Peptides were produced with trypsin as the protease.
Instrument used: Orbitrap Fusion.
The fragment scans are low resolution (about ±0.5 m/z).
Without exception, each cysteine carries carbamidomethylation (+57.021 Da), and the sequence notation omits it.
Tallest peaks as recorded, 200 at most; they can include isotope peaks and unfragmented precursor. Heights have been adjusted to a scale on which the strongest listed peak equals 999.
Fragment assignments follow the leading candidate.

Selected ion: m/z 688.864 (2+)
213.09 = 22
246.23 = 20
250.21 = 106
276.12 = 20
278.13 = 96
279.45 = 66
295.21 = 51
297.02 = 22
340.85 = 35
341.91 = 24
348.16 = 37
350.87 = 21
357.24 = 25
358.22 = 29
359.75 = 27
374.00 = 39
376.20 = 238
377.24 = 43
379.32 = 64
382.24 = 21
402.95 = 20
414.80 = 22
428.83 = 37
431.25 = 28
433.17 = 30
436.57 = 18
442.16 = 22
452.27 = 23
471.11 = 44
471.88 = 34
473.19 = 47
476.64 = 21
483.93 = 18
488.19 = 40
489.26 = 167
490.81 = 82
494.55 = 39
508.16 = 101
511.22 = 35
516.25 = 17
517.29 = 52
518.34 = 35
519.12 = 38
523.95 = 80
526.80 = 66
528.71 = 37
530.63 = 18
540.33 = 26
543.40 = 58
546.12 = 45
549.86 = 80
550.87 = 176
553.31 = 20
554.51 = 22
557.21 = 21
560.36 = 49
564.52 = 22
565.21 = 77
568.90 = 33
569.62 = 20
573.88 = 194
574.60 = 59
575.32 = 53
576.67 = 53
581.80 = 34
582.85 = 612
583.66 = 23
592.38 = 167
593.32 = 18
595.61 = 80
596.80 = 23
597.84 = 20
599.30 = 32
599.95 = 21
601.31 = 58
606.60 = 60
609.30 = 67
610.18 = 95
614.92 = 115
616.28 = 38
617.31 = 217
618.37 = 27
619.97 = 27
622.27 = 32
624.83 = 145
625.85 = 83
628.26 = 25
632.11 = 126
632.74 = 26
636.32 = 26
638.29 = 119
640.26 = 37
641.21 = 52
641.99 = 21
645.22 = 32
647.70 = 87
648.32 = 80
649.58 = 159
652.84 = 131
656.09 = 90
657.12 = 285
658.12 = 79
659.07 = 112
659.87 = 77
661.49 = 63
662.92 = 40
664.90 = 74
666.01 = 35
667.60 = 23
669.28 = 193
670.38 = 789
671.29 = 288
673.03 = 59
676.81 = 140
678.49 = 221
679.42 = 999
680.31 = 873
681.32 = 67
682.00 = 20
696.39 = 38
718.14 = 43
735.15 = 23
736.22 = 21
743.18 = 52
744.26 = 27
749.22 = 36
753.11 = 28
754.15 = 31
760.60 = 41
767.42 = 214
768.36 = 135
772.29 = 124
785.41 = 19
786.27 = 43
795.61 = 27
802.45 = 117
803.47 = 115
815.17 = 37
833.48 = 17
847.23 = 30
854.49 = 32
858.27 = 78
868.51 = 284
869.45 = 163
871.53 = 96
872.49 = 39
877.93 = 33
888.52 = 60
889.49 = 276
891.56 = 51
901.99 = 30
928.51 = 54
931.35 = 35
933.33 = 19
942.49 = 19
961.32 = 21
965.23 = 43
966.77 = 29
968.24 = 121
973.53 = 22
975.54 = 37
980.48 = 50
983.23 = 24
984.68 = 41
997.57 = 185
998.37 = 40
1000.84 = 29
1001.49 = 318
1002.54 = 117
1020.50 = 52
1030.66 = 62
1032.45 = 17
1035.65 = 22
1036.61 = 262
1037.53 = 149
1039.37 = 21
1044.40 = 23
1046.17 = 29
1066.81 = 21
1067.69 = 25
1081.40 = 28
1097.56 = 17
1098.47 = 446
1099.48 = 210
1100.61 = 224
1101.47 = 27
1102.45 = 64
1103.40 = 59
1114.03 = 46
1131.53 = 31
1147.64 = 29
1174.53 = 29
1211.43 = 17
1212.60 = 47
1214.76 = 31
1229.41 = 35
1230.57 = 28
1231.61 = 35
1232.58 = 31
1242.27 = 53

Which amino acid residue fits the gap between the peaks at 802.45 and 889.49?
Difference 87.04, in line with serine (S) (residue mass 87.03).

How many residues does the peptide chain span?
It has 12 residues.

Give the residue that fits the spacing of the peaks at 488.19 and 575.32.
A residue mass of 87.03, that of serine (S), matches the observed gap of 87.13.

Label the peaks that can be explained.
376.20 is y3 | 489.26 is y4 | 617.31 is y5 | 802.45 is y7 | 889.49 is y8 | 1036.61 is y9 | 582.85 is y10++ | 213.09 is b2 | 488.19 is b4 | 575.32 is b5 | 1001.49 is b9 | 1102.45 is b10 | 358.22 is y3-H2O | 599.30 is y5-H2O | 557.21 is b5-H2O | 1212.60 is b11-H2O | 679.42 is precursor-H2O++ | 377.24 is y3 isotope | 618.37 is y5 isotope | 1002.54 is b9 isotope | 1037.53 is y9 isotope

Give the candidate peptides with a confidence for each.
LVQM(+15.99)SGQQITQK
Conf.: firm

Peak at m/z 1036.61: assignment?
m/z 1036.61 is labelled y9, which refers to the last 9 residues (MSGQQITQK), charge 1+.

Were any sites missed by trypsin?
Count: 0.

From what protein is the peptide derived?
Uncharacterized protein (KP509_38G045700, A0A8T2Q4M3), residues 186 to 197; the same sequence is also encoded elsewhere (other genes: 1).